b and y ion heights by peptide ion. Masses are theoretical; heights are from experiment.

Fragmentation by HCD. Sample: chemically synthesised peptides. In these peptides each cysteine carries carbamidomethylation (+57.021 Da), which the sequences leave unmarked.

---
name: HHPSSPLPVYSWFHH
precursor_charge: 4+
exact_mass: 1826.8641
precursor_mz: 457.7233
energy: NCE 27
Mz: [156.077, 220.606, 230.109, 273.625, 275.125, 293.136, 313.645, 322.151, 357.161, 358.171, 378.693, 427.219, 428.217, 438.693, 440.204, 457.228, 459.210, 476.754, 488.227, 536.754, 546.242, 593.296, 626.283, 643.295, 713.315, 756.379, 876.379, 952.500, 975.447, 1072.500]
RelativeIntensity: [0.42, 0.01, 0.09, 0.14, 1.00, 0.29, 0.28, 0.46, 0.13, 0.12, 0.93, 0.98, 0.14, 0.16, 0.36, 0.05, 0.06, 0.20, 0.01, 0.59, 0.59, 0.03, 0.33, 0.01, 0.71, 0.98, 0.80, 0.09, 0.12, 0.11]
ion: ["y1", "y3(2+)", "b4(2+)", "b5(2+)", "b2", "y2", "y4(2+)", "b6(2+)", "y5(2+)", "y8(3+)", "b7(2+)", "b8(2+)", "y10(3+)", "y6(2+)", "y3", "y11(3+)", "b4", "b9(2+)", "y7(2+)", "y8(2+)", "b5", "y9(2+)", "y4", "b6", "y5", "b7", "y6", "b9", "y7", "y8"]

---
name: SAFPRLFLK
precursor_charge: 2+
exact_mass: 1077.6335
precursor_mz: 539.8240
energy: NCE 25
Mz: [147.113, 159.076, 260.197, 306.145, 387.255, 407.265, 410.229, 460.789, 496.308, 559.299, 672.383, 676.450, 773.503, 819.451, 920.572, 932.535]
RelativeIntensity: [0.58, 0.18, 0.18, 0.16, 0.28, 0.03, 0.05, 0.76, 0.11, 0.04, 0.08, 0.03, 0.83, 0.43, 0.25, 1.00]
ion: ["y1", "b2", "y2", "b3", "y6(2+)", "y3", "b7(2+)", "y7(2+)", "y8(2+)", "b5", "b6", "y5", "y6", "b7", "y7", "b8"]

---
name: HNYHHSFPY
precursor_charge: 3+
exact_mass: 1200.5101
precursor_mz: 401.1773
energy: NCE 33
Mz: [182.081, 252.109, 279.134, 345.149, 388.665, 415.172, 462.199, 552.231, 689.290]
RelativeIntensity: [0.26, 0.25, 0.42, 0.43, 1.00, 0.25, 0.10, 0.79, 0.07]
ion: ["y1", "b2", "y2", "b5(2+)", "b6(2+)", "b3", "b7(2+)", "b4", "b5"]

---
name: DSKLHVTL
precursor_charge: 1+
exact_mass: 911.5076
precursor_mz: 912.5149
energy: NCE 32
Mz: [331.161, 444.245, 469.277, 581.304, 680.373, 781.420]
RelativeIntensity: [0.08, 0.27, 0.45, 0.79, 1.00, 0.29]
ion: ["b3", "b4", "y4", "b5", "b6", "b7"]

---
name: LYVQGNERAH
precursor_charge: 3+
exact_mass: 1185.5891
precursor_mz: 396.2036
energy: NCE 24
Mz: [156.077, 227.114, 277.155, 342.165, 376.223, 383.215, 406.194, 455.728, 512.258, 537.260, 626.300, 683.322, 811.381, 910.449]
RelativeIntensity: [0.09, 0.02, 0.20, 0.08, 0.01, 0.03, 0.33, 1.00, 0.03, 0.44, 0.03, 0.44, 0.16, 0.01]
ion: ["y1", "y2", "b2", "y6(2+)", "b3", "y3", "y7(2+)", "y8(2+)", "y4", "y9(2+)", "y5", "y6", "y7", "y8"]

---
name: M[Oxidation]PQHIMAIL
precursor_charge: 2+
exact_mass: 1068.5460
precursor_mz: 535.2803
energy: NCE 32
Mz: [132.102, 245.186, 377.672, 413.191, 510.213, 754.337, 825.375]
RelativeIntensity: [1.00, 0.64, 0.22, 0.39, 0.30, 0.50, 0.84]
ion: ["y1", "y2", "b6(2+)", "b7(2+)", "b4", "b6", "b7"]

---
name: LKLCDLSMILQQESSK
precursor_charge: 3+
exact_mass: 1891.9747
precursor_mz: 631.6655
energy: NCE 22
Mz: [147.113, 234.145, 242.186, 289.643, 321.177, 353.672, 410.214, 415.726, 450.219, 466.756, 481.246, 515.301, 532.276, 537.788, 575.792, 578.278, 594.330, 630.328, 632.334, 658.359, 706.337, 722.389, 743.412, 786.910, 819.421, 826.405, 830.444, 932.505, 961.485, 1063.545, 1074.569, 1187.653]
RelativeIntensity: [0.04, 0.08, 0.04, 0.02, 0.13, 0.09, 0.45, 0.04, 0.14, 0.14, 0.16, 0.01, 0.07, 0.44, 0.02, 0.40, 0.26, 0.05, 0.40, 0.12, 0.98, 0.07, 0.06, 0.09, 1.00, 0.02, 0.25, 0.22, 0.81, 0.06, 0.54, 0.11]
ion: ["y1", "y2", "b2", "y5(2+)", "y3", "y6(2+)", "y7(2+)", "b7(2+)", "y4", "y8(2+)", "b8(2+)", "b4", "y9(2+)", "b9(2+)", "y10(2+)", "y5", "b10(2+)", "b5", "y11(2+)", "b11(2+)", "y6", "b12(2+)", "b6", "b13(2+)", "y7", "y14(2+)", "b7", "y8", "b8", "y9", "b9", "b10"]

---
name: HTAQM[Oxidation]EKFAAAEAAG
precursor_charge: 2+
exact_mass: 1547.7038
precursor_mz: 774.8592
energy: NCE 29
Mz: [147.076, 218.114, 239.114, 310.151, 347.156, 418.193, 421.695, 438.210, 495.229, 530.748, 566.266, 585.245, 601.785, 666.306, 701.825, 707.336, 714.288, 737.343, 835.431, 842.383, 964.473, 989.451, 1060.488, 1111.509, 1131.525, 1202.562, 1239.567, 1310.604, 1331.605, 1411.652]
RelativeIntensity: [0.11, 0.13, 0.70, 0.12, 0.07, 0.04, 0.03, 0.18, 0.07, 0.21, 0.34, 0.16, 0.40, 0.77, 1.00, 0.04, 0.29, 0.50, 0.03, 0.16, 0.04, 0.08, 0.20, 0.04, 0.20, 0.11, 0.03, 0.12, 0.05, 0.04]
ion: ["y2", "y3", "b2", "b3", "y4", "y5", "b7(2+)", "b4", "b8(2+)", "b9(2+)", "b10(2+)", "b5", "b11(2+)", "b12(2+)", "b13(2+)", "y8", "b6", "b14(2+)", "y9", "b7", "y10", "b8", "b9", "y11", "b10", "b11", "y12", "y13", "b12", "y14"]